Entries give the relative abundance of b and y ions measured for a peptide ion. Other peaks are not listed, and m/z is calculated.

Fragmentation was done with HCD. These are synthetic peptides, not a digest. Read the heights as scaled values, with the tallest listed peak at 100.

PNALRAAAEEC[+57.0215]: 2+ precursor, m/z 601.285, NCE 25
BEGIN PEAKS
* 179.048 / 100 [y1]
* 212.103 / 22 [b2]
* 283.140 / 13 [b3]
* 308.091 / 25 [y2]
* 383.222 / 5 [b8(2+)]
* 437.134 / 6 [y3]
* 447.743 / 23 [b9(2+)]
* 508.171 / 12 [y4]
* 512.265 / 48 [b10(2+)]
* 552.325 / 11 [b5]
* 694.399 / 25 [b7]
* 765.437 / 25 [b8]
* 894.479 / 52 [b9]
* 919.430 / 9 [y8]
* 990.467 / 20 [y9]
* 1023.522 / 57 [b10]
* 1104.510 / 17 [y10]
END PEAKS

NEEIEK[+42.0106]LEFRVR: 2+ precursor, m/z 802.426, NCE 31
BEGIN PEAKS
* 175.119 / 66 [y1]
* 244.093 / 73 [b2]
* 274.187 / 12 [y2]
* 373.135 / 84 [b3]
* 486.219 / 24 [b4]
* 495.298 / 74 [y7(2+)]
* 559.819 / 19 [y8(2+)]
* 577.357 / 52 [y4]
* 615.262 / 8 [b5]
* 616.362 / 83 [y9(2+)]
* 680.883 / 100 [y10(2+)]
* 706.399 / 10 [y5]
* 745.404 / 27 [y11(2+)]
* 819.484 / 20 [y6]
* 898.452 / 7 [b7]
* 989.589 / 20 [y7]
* 1118.632 / 29 [y8]
* 1231.716 / 9 [y9]
* 1330.664 / 22 [b10]
* 1429.732 / 24 [b11]
END PEAKS

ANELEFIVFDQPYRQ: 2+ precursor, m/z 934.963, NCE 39
BEGIN PEAKS
* 147.076 / 1 [y1]
* 186.087 / 70 [b2]
* 303.178 / 10 [y2]
* 315.130 / 72 [b3]
* 428.214 / 12 [b4]
* 466.241 / 5 [y3]
* 557.257 / 6 [b5]
* 563.294 / 52 [y4]
* 691.352 / 100 [y5]
* 704.325 / 4 [b6]
* 806.379 / 13 [y6]
* 953.448 / 31 [y7]
* 1052.516 / 43 [y8]
* 1165.600 / 22 [y9]
* 1312.668 / 27 [y10]
* 1441.711 / 19 [y11]
* 1554.795 / 6 [y12]
* 1683.838 / 1 [y13]
END PEAKS

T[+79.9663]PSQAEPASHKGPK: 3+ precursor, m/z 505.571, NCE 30
BEGIN PEAKS
* 147.113 / 3 [y1]
* 244.166 / 3 [y2]
* 279.074 / 4 [b2]
* 283.674 / 8 [y5(2+)]
* 301.187 / 17 [y3]
* 327.190 / 13 [y6(2+)]
* 411.235 / 100 [y8(2+)]
* 429.282 / 13 [y4]
* 475.756 / 6 [y9(2+)]
* 511.275 / 26 [y10(2+)]
* 566.341 / 13 [y5]
* 575.304 / 24 [y11(2+)]
* 618.820 / 31 [y12(2+)]
* 653.373 / 37 [y6]
* 667.347 / 42 [y13(2+)]
* 724.410 / 15 [y7]
* 821.463 / 52 [y8]
* 950.505 / 6 [y9]
* 1021.543 / 6 [y10]
END PEAKS

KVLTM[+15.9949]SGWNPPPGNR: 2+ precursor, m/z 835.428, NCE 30
BEGIN PEAKS
* 175.119 / 7 [y1]
* 228.171 / 3 [b2]
* 341.255 / 6 [b3]
* 346.183 / 2 [y3]
* 442.302 / 4 [b4]
* 443.236 / 13 [y4]
* 540.289 / 25 [y5]
* 589.338 / 3 [b5]
* 637.342 / 100 [y6]
* 721.846 / 2 [y13(2+)]
* 733.391 / 2 [b7]
* 751.385 / 16 [y7]
* 919.471 / 3 [b8]
* 937.464 / 5 [y8]
* 994.485 / 9 [y9]
* 1033.514 / 23 [b9]
* 1081.517 / 16 [y10]
* 1130.566 / 4 [b10]
* 1228.553 / 5 [y11]
* 1329.600 / 6 [y12]
* 1442.685 / 2 [y13]
END PEAKS

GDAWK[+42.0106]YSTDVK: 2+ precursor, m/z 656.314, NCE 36
BEGIN PEAKS
* 147.113 / 34 [y1]
* 173.056 / 15 [b2]
* 244.093 / 14 [b3]
* 246.181 / 67 [y2]
* 275.148 / 4 [y5(2+)]
* 361.208 / 17 [y3]
* 430.172 / 12 [b4]
* 441.732 / 2 [y7(2+)]
* 462.256 / 22 [y4]
* 534.772 / 5 [y8(2+)]
* 549.288 / 56 [y5]
* 600.278 / 8 [b5]
* 712.351 / 100 [y6]
* 763.341 / 2 [b6]
* 882.457 / 79 [y7]
* 1068.536 / 11 [y8]
* 1139.573 / 3 [y9]
END PEAKS

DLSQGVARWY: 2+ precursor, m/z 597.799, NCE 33
BEGIN PEAKS
* 182.081 / 9 [y1]
* 229.118 / 30 [b2]
* 316.150 / 6 [b3]
* 368.160 / 5 [y2]
* 440.227 / 1 [y7(2+)]
* 483.743 / 1 [y8(2+)]
* 501.230 / 4 [b5]
* 524.262 / 13 [y3]
* 595.299 / 44 [y4]
* 694.367 / 16 [y5]
* 751.389 / 100 [y6]
* 827.437 / 13 [b8]
* 879.447 / 27 [y7]
* 966.479 / 48 [y8]
* 1013.516 / 2 [b9]
END PEAKS

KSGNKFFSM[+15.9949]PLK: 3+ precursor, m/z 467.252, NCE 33
BEGIN PEAKS
* 147.113 / 55 [y1]
* 216.134 / 5 [b2]
* 260.197 / 12 [y2]
* 273.156 / 2 [b3]
* 331.685 / 9 [b6(2+)]
* 357.250 / 100 [y3]
* 369.696 / 2 [y6(2+)]
* 387.199 / 17 [b4]
* 405.219 / 5 [b7(2+)]
* 448.735 / 6 [b8(2+)]
* 504.285 / 9 [y4]
* 507.278 / 11 [y8(2+)]
* 515.294 / 34 [b5]
* 522.253 / 14 [b9(2+)]
* 564.299 / 5 [y9(2+)]
* 570.779 / 3 [b10(2+)]
* 591.317 / 58 [y5]
* 592.810 / 8 [y10(2+)]
* 627.321 / 9 [b11(2+)]
* 636.326 / 50 [y11(2+)]
* 662.362 / 5 [b6]
* 738.385 / 69 [y6]
* 809.430 / 2 [b7]
* 885.454 / 34 [y7]
* 896.462 / 3 [b8]
* 1013.549 / 3 [y8]
* 1043.498 / 3 [b9]
END PEAKS

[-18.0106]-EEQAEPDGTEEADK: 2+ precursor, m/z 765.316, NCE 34
BEGIN PEAKS
* 147.113 / 2 [y1]
* 241.082 / 15 [b2]
* 262.140 / 3 [y2]
* 333.177 / 5 [y3]
* 369.140 / 100 [b3]
* 440.178 / 24 [b4]
* 462.219 / 7 [y4]
* 481.209 / 3 [y9(2+)]
* 591.262 / 4 [y5]
* 692.310 / 2 [y6]
* 749.331 / 15 [y7]
* 864.358 / 5 [y8]
* 961.411 / 71 [y9]
* 1090.453 / 3 [y10]
* 1161.491 / 2 [y11]
END PEAKS

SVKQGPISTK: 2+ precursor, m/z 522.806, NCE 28
BEGIN PEAKS
* 147.113 / 18 [y1]
* 187.108 / 13 [b2]
* 248.160 / 14 [y2]
* 315.203 / 6 [b3]
* 335.193 / 18 [y3]
* 429.756 / 100 [y8(2+)]
* 443.261 / 16 [b4]
* 479.290 / 7 [y9(2+)]
* 500.283 / 4 [b5]
* 545.329 / 10 [y5]
* 602.351 / 50 [y6]
* 710.420 / 7 [b7]
* 730.409 / 51 [y7]
* 797.452 / 5 [b8]
* 858.504 / 54 [y8]
* 898.499 / 5 [b9]
END PEAKS

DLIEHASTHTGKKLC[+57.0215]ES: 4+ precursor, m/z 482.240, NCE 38
BEGIN PEAKS
* 106.050 / 79 [y1]
* 229.118 / 67 [b2]
* 318.655 / 15 [y5(2+)]
* 395.123 / 38 [y3]
* 411.213 / 11 [y7(2+)]
* 461.737 / 42 [y8(2+)]
* 485.905 / 100 [y13(3+)]
* 508.207 / 10 [y4]
* 528.919 / 23 [y14(3+)]
* 530.266 / 28 [y9(2+)]
* 566.614 / 29 [y15(3+)]
* 580.790 / 19 [y10(2+)]
* 624.306 / 41 [y11(2+)]
* 636.302 / 45 [y5]
* 659.825 / 86 [y12(2+)]
* 728.354 / 86 [y13(2+)]
* 764.397 / 13 [y6]
* 792.875 / 26 [y14(2+)]
* 821.419 / 47 [y7]
* 922.466 / 49 [y8]
* 1059.525 / 14 [y9]
* 1247.605 / 8 [y11]
END PEAKS